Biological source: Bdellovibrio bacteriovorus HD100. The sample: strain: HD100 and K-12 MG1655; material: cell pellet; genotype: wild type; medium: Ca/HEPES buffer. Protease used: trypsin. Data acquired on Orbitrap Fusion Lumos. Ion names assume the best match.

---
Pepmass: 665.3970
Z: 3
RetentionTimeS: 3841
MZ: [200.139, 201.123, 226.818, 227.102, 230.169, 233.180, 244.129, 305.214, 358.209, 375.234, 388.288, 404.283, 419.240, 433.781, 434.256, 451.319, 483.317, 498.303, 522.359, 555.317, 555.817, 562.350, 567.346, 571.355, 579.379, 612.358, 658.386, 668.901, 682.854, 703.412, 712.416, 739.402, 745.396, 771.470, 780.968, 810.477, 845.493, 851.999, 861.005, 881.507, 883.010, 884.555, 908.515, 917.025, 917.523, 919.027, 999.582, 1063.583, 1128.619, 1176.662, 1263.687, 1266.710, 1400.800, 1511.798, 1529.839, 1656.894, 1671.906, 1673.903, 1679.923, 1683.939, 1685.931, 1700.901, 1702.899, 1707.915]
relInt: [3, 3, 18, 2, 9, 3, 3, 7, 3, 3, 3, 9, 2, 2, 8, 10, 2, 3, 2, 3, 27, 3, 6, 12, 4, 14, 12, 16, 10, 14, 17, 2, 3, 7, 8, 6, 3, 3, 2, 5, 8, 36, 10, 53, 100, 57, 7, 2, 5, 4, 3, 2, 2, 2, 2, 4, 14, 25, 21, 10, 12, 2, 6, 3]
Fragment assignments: 375.23 y3 | 571.36 y5 | 658.39 y6 | 771.47 y7 | 884.56 y8 | 999.58 y9 | 1128.62 y10 | 780.97 y11++ | 434.26 b1 | 433.78 b2++ | 498.30 b3++ | 555.82 b4++ | 612.36 b5++ | 668.90 b6++ | 712.42 b7++ | 810.48 b9++ | 861.01 b10++ | 358.21 y3-NH3 | 703.41 b7-H2O++ | 852.00 b10-H2O++ | 305.21 whole tag
Candidate: (+304.21)-EK(+304.21)EDLLSPVTVR, 99%
Mods: a TMTpro tag on the N-terminus and a TMTpro tag on K2
Molecular formula: C76[13C]14H154N18[15N]4O27
Theoretical neutral mass: 1993.1705 Da
Error: -0.7 ppm
Intensity explained: 32%
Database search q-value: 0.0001
Species: Bdellovibrio bacteriovorus
Neutral mass: 1993.169 Da